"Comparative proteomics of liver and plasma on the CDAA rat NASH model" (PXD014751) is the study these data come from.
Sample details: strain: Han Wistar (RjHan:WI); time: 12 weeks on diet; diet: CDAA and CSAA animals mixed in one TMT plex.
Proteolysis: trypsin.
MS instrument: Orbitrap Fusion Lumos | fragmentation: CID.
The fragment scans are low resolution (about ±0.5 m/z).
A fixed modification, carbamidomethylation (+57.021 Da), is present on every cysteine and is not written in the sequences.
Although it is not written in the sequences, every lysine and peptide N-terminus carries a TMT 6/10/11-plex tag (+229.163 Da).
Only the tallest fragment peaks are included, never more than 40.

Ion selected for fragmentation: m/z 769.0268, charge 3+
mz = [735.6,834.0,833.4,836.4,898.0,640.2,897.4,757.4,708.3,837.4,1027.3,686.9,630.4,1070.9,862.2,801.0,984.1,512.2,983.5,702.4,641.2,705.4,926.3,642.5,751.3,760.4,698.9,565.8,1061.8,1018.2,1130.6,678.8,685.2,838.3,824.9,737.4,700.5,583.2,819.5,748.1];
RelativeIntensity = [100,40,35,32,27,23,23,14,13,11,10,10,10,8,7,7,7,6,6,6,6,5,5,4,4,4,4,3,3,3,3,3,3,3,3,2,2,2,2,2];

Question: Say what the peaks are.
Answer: 512.2 (y5); 583.2 (y6); 640.2 (y7); 641.2 (y7 13C); 642.5 (b9^2+); 705.4 (b4); 735.6 (b10^2+); 801.0 (y15^2+); 833.4 (b12^2+); 836.4 (y9); 837.4 (y9 13C); 862.2 (b13^2+); 897.4 (b14^2+); 983.5 (b16^2+); 1027.3 (b17^2+); 1070.9 (b18^2+)

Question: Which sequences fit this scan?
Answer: NFTIPDHDNWPVGAGDSSF 0.99

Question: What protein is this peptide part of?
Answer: Peroxisomal trans-2-enoyl-CoA reductase (Pecr, Q9WVK3), residues 271 to 289.

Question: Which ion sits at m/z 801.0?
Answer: Ion: y15^2+. m/z: 801.0. Corresponds to the last 15 residues (PDHDNWPVGAGDSSF), charge 2+.

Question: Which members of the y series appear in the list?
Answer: y5, y6, y7, y9 and y15.

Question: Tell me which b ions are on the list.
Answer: b4, b9, b10, b12, b13, b14, b16, b17 and b18.